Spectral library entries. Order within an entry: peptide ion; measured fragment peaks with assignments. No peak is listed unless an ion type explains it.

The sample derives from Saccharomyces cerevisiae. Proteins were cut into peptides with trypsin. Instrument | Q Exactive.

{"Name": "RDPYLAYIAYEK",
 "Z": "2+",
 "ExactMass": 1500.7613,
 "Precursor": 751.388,
 "peakList": {"129.10": [35, "y1-H2O"], "130.09": [28, "y1-NH3"], "136.08": [100, "Imm-Y"], "147.11": [52, "y1"], "258.14": [42, "y2-H2O"], "265.12": [7, "internal YE-CO"], "272.13": [50, "b2"], "276.15": [30, "y2"], "293.11": [8, "internal YE"], "348.19": [9, "internal YLA"], "358.69": [8, "b6²⁺"], "439.22": [34, "y3"], "496.76": [12, "b8²⁺"], "510.25": [33, "y4"], "608.31": [5, "internal PYLAY"], "623.34": [10, "y5"], "645.33": [13, "b5"], "716.37": [48, "b6"], "742.88": [7, "prec-NH3²⁺"], "786.40": [6, "y6"], "851.43": [10, "a7"], "857.44": [7, "y7"], "879.43": [75, "b7"], "964.52": [27, "a8"], "992.52": [34, "b8"], "1035.56": [22, "a9"], "1063.55": [77, "b9"], "1198.62": [24, "a10"], "1226.61": [24, "b10"], "1230.64": [11, "y10"], "1327.67": [14, "a11"], "1355.66": [29, "b11"]}}
How sure: 0.99

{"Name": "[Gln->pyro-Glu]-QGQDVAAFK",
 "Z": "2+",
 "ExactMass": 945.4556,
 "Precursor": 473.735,
 "peakList": {"72.08": [100, "Imm-V"], "84.04": [23, "a1"], "84.08": [44, "Imm-K-NH3"], "101.07": [20, "Imm-Q"], "120.08": [33, "Imm-F"], "129.10": [53, "y1-H2O"], "130.09": [21, "y1-NH3"], "147.11": [59, "y1"], "169.06": [16, "b2"], "186.09": [16, "internal GQ"], "294.18": [38, "y2"], "297.12": [50, "b3"], "365.22": [28, "y3"], "395.12": [11, "b4-NH3"], "412.14": [47, "b4"], "436.25": [60, "y4"], "535.32": [13, "y5"], "650.35": [23, "y6"]}}
How sure: 0.99